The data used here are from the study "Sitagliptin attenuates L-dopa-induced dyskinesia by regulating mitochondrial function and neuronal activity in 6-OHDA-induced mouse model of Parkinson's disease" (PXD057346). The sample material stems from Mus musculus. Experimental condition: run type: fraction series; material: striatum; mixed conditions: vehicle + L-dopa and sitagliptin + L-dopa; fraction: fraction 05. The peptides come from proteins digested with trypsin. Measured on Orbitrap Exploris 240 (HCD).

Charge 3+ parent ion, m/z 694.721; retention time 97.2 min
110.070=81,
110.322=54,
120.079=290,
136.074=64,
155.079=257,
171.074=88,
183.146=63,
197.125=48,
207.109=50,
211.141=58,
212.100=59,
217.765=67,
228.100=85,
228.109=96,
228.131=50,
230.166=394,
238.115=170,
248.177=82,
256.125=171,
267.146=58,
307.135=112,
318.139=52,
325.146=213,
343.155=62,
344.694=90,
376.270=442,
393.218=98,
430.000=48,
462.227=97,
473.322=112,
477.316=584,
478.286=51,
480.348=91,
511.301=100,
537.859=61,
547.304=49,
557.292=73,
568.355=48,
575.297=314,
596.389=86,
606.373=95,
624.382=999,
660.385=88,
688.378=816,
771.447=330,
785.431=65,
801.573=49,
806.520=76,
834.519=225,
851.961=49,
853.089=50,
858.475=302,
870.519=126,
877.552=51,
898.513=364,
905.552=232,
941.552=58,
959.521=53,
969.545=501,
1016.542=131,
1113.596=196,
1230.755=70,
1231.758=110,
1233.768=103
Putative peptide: (+229.16)-PM(+15.99)TLPLAPGTSFFTK(+229.16)
Conf.: 95%
Calculated mass: 2081.1637 Da | Matched intensity: 75% | Neutral mass: 2081.141 Da | Stretches of unproven order: P1-T3
Labelled peaks:
110.070=81 unknown,
110.322=54 unknown,
120.079=290 imm. F,
136.074=64 unknown,
155.079=257 int PG,
171.074=88 unknown,
183.146=63 int LP-28,
197.125=48 unknown,
207.109=50 unknown,
211.141=58 int LP,
212.100=59 unknown,
217.765=67 unknown,
228.100=85 unknown,
228.109=96 unknown,
228.131=50 unknown,
230.166=394 tag ion,
238.115=170 int PGT-18,
248.177=82 unknown,
256.125=171 int PGT,
267.146=58 unknown,
307.135=112 unknown,
318.139=52 unknown,
325.146=213 unknown,
343.155=62 int PGTS,
344.694=90 unknown,
376.270=442 y1,
393.218=98 unknown,
430.000=48 unknown,
462.227=97 unknown,
473.322=112 unknown,
477.316=584 y2,
478.286=51 unknown,
480.348=91 unknown,
511.301=100 b3-64,
537.859=61 unknown,
547.304=49 a3,
557.292=73 b3-18,
568.355=48 unknown,
575.297=314 b3,
596.389=86 unknown,
606.373=95 y3-18,
624.382=999 y3,
660.385=88 a4,
688.378=816 b4,
771.447=330 y4,
785.431=65 b5,
801.573=49 unknown,
806.520=76 unknown,
834.519=225 b6-64,
851.961=49 unknown,
853.089=50 unknown,
858.475=302 y5,
870.519=126 a6,
877.552=51 unknown,
898.513=364 b6,
905.552=232 b7-64,
941.552=58 a7,
959.521=53 y6,
969.545=501 b7,
1016.542=131 y7,
1113.596=196 y8,
1230.755=70 unknown,
1231.758=110 unknown,
1233.768=103 unknown